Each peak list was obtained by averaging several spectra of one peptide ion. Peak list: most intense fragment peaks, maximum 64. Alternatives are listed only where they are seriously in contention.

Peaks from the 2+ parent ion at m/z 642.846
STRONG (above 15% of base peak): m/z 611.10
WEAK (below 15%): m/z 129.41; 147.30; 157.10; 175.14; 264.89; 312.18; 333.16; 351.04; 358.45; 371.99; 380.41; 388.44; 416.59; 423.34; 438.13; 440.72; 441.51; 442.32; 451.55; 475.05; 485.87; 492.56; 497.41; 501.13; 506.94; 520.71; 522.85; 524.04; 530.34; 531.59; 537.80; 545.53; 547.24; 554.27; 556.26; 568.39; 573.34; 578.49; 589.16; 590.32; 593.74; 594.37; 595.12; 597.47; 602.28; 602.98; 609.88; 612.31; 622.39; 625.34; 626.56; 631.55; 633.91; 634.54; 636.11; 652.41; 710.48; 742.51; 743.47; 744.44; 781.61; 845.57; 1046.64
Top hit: RVGM[+15.9949]VTQGPPAR, probability 90%
Mods: oxidation on M4 | Formula: C53H93N19O16S
Marked peaks: 625.34 -> y6; 175.14 -> y1; 633.91 -> p-H2O++; 497.41 -> y5

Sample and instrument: Taxon: Zea mays. Fragmentation was done with HCD. The fragment scans are low resolution (about ±0.5 m/z).